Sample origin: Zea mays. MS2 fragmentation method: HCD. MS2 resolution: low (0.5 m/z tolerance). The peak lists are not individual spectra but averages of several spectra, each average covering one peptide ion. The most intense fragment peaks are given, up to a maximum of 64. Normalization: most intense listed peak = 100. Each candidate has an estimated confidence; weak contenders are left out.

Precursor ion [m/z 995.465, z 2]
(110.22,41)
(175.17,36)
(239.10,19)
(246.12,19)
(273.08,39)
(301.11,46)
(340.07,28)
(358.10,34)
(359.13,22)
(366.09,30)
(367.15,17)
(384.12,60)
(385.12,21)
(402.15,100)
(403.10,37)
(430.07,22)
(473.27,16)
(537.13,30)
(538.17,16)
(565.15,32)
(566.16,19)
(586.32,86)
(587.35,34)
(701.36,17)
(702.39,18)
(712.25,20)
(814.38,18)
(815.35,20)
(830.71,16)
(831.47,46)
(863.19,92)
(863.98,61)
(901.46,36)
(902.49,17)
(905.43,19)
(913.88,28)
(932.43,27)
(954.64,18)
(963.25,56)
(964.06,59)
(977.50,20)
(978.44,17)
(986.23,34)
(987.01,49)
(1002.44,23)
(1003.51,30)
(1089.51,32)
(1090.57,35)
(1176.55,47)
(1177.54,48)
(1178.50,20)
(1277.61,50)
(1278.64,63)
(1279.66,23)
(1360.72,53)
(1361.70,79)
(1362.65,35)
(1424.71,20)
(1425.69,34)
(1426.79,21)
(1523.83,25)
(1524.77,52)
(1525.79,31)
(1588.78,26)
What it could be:
* YTHYM[+15.9949]TSSTSIDLN[+0.9840]LAR [0.99]
Formula: C85H132N22O31S | Theoretical neutral mass: 1988.9150 Da | Cleavages seen: 13 of 16 | Source protein: Phosphoenolpyruvate carboxykinase (ATP) (Q9SLZ0) | Residues: 297-313 | Species: Zea mays | Residues the ladder does not order: T2-H3, L13-L15
Labelled peaks:
- imm(H), 110.22
- y1, 175.17
- y2, 246.12
- b3-H2O, 384.12
- b3-H2O M+1, 385.12
- b3, 402.15
- b3 M+1, 403.10
- a4, 537.13
- b4, 565.15
- y5, 587.35
- y6, 702.39
- b5, 712.25
- y7, 815.35
- y8, 902.49
- y16^2+, 913.88
- p-H2O^2+, 986.23
- y9, 1003.51
- y10, 1090.57
- y11, 1177.54
- y11 M+1, 1178.50
- y12, 1278.64
- y12 M+1, 1279.66
- y13, 1425.69
- y13 M+1, 1426.79
- y14, 1588.78